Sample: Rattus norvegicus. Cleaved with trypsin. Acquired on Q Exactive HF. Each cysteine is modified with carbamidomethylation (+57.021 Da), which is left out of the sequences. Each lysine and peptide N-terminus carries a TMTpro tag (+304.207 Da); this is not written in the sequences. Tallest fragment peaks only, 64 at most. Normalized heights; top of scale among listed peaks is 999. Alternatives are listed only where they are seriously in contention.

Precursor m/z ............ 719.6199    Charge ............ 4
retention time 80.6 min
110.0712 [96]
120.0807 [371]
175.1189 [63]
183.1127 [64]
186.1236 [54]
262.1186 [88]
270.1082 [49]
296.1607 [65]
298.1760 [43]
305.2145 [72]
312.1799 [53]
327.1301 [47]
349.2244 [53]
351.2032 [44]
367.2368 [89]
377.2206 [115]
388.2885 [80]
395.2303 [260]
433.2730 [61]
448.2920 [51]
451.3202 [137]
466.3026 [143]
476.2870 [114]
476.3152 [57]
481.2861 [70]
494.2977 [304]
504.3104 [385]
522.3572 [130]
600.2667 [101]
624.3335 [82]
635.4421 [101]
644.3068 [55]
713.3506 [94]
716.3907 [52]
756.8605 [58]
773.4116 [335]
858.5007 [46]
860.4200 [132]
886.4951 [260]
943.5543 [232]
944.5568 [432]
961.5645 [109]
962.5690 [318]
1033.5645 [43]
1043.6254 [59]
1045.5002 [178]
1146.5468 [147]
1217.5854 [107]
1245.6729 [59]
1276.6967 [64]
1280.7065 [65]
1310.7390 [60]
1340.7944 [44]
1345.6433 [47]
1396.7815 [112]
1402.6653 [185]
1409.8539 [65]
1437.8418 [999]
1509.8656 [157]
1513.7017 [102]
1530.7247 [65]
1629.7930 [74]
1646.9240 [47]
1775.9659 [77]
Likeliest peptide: AGAPN(+0.98)GLFNVVQGGAATGQFLCQHR, probability 98%
Mods: deamidation on N5; Monoisotopic mass: 2874.4520 Da; Precursor error: -0.5 ppm; Bond coverage: 18 of 24; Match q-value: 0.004; Protein: 4-trimethylaminobutyraldehyde dehydrogenase (Aldh9a1, Q9JLJ3); Organism: Rattus norvegicus
Ions assigned:
mz,ion
504.3104,b_3
120.0807,imm. F
773.4116,b_6
886.4951,b_7
1402.6653,y_13
1045.5002,y_8
1146.5468,y_9
860.4200,y_6
1217.5854,y_10
1513.7017,y_14-NH3
600.2667,y_4
110.0712,imm. H
713.3506,y_5
1629.7930,y_15
305.2145,tag ion
1530.7247,y_14
175.1189,y_1
433.2730,b_2
756.8605,y_14-H2O^2+
476.3152,a_3
644.3068,PN(+0.98)GLFN internal
312.1799,y_2
716.3907,b_5
270.1082,PN(+0.98)G internal
1345.6433,y_12
858.5007,a_7
1033.5645,b_8